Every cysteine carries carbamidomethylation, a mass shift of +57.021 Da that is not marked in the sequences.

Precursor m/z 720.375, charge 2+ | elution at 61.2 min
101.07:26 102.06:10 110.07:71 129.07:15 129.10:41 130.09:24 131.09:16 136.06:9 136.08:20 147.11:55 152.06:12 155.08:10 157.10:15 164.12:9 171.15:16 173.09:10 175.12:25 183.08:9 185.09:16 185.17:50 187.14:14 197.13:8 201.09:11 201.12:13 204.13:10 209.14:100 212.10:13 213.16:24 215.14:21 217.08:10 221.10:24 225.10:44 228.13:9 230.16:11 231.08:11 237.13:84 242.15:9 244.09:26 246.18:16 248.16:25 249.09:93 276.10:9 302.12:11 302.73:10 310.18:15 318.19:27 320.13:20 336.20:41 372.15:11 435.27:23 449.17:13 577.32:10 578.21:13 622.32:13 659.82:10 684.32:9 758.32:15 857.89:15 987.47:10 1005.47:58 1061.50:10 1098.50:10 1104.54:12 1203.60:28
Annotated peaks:
209.14,a2
237.13,b2
110.07,imm H
1005.47,y9
147.11,y1
336.20,b3
129.10,y1-H2O
1203.60,y11
318.19,b3-H2O
248.16,y2
130.09,y1-NH3
435.27,b4
1104.54,y10
987.47,y9-H2O
577.32,y5
102.06,imm E
Proposed sequence: HVVVPESDLTDTK (prob. 99%)
Modified residues: none
Formula: C62H102N16O23
Theoretical neutral mass: 1438.7304 Da
Explained intensity: 43%
Bond coverage: 6 of 12
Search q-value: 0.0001
Protein match: DNA polymerase delta subunit 3 (CELE_R04F11.3, Q21730)
Taxon: Caenorhabditis elegans

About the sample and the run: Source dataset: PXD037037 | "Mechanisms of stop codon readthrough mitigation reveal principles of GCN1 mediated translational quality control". Species listed for the study: Caenorhabditis elegans and Homo sapiens. Proteolysis: trypsin. Peptides were fragmented with HCD and the spectra were recorded on Q Exactive HF.